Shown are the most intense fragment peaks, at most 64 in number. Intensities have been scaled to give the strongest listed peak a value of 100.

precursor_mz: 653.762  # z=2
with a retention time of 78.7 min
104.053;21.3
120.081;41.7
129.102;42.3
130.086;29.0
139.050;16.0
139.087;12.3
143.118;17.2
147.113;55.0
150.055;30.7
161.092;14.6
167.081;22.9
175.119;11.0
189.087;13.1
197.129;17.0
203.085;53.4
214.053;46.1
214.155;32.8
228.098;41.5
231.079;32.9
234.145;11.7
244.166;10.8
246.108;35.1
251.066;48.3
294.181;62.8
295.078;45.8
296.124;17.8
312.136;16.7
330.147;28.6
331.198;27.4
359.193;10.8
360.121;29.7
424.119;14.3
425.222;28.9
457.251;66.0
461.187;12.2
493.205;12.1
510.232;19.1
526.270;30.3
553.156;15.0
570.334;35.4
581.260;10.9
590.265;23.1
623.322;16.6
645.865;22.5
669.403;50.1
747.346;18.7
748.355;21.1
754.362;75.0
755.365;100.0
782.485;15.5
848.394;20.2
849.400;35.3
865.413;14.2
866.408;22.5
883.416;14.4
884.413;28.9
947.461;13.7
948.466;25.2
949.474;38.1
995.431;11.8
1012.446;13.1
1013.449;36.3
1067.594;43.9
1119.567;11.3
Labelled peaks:
- y1, 147.113
- y2, 294.181
- y3, 425.222
- y4, 526.270
- y6, 754.362
- y8, 1012.446
- b2, 295.078
- b3, 424.119
- y1-H2O, 129.102
- y1-NH3, 130.086
- b2-CH4SO, 231.079
- b3-CH4SO, 360.121
- internal PMT-H2O, 312.136
- internal PMT, 330.147
- internal PMTM, 461.187
- imm. M, 104.053
- imm. F, 120.081
Peptide candidates:
* M(ox)M(ox)EEPMTMFK 99%
Monoisotopic mass: 1305.5113 Da
Intensity explained: 32%
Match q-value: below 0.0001
Protein: Uncharacterized protein (DPMN_097920, A0A9D4LBC7)
Protein positions: 54-63

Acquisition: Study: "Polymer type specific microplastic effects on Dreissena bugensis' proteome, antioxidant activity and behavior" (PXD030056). Source species: Dreissena rostriformis bugensis. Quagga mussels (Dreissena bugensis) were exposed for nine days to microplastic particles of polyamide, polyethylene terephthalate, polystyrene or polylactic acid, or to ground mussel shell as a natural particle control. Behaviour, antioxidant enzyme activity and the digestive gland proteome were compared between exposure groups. Experimental condition: material: digestive gland. Protein digestion was performed with trypsin. The instrument in this experiment was Q Exactive HF-X.